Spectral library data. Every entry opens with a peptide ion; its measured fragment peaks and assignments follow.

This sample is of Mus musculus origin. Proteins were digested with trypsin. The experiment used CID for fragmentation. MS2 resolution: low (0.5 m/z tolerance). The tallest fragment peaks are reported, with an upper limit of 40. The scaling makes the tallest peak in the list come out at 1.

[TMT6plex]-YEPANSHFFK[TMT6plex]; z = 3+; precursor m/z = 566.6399
    230.3 0.049
    376.4 0.243 [y1]
    404.4 0.159 [y4++]
    446.4 0.056 [b6++]
    447.8 0.098 [y5++]
    483.3 0.081
    492.2 0.229
    500.8 0.474
    501.9 0.053
    505.0 0.083 [y6++]
    505.9 0.389 [b7-H2O++]
    513.7 0.052
    514.9 0.657 [b7++]
    522.3 0.196 [b2]
    523.4 0.928 [y2]
    524.4 0.085 [y2 M+1]
    531.5 0.114 [y7-H2O++]
    540.1 0.163
    545.4 0.161
    548.8 0.119
    550.7 0.088
    554.3 0.092
    555.2 0.164
    557.9 0.222
    560.8 0.574 [prec-H2O+++]
    574.4 0.142
    579.8 0.068
    588.5 0.721 [b8++]
    648.1 0.042
    661.9 0.145 [b9++]
    670.5 1.000 [y3]
    690.4 0.075 [b4]
    735.0 0.040
    770.7 0.151
    771.8 0.079
    772.4 0.096
    804.4 0.160 [b5]
    807.4 0.052 [y4]
    873.5 0.134 [b6-H2O]
    891.5 0.400 [b6]
Assignment confidence: 99%